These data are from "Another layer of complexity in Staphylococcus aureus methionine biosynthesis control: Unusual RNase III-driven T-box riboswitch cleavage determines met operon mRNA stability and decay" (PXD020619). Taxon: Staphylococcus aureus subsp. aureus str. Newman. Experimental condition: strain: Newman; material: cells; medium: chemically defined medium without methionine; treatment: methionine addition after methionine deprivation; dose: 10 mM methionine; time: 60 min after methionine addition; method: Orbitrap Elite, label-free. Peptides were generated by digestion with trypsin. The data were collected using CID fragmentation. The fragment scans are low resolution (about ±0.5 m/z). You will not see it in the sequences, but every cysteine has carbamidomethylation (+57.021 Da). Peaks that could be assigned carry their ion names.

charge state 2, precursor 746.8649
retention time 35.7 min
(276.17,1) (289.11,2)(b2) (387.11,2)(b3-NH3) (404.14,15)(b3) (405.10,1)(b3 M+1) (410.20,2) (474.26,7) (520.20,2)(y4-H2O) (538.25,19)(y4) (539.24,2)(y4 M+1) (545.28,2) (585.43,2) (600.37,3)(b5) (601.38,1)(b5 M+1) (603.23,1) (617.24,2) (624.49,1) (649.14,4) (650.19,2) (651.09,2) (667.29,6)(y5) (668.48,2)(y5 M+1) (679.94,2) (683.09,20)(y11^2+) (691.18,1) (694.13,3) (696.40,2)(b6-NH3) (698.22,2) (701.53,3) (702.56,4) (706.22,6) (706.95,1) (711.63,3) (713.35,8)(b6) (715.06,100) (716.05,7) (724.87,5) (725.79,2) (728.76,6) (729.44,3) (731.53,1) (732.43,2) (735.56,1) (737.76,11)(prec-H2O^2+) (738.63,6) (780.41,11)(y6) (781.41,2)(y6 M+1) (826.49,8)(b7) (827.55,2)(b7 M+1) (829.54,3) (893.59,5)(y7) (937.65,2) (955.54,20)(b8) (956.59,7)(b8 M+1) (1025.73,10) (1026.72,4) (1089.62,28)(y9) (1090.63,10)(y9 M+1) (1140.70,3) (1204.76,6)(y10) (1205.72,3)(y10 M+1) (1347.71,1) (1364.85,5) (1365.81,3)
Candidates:
  KCDPVILEPM[Oxidation]M[Oxidation]K | 0.99
PTMs: oxidation on M10 and oxidation on M11
Chemical formula: C63H109N15O20S3
Explained intensity: 48%
Bonds covered: 7 of 11
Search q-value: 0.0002
Neutral mass: 1491.715 Da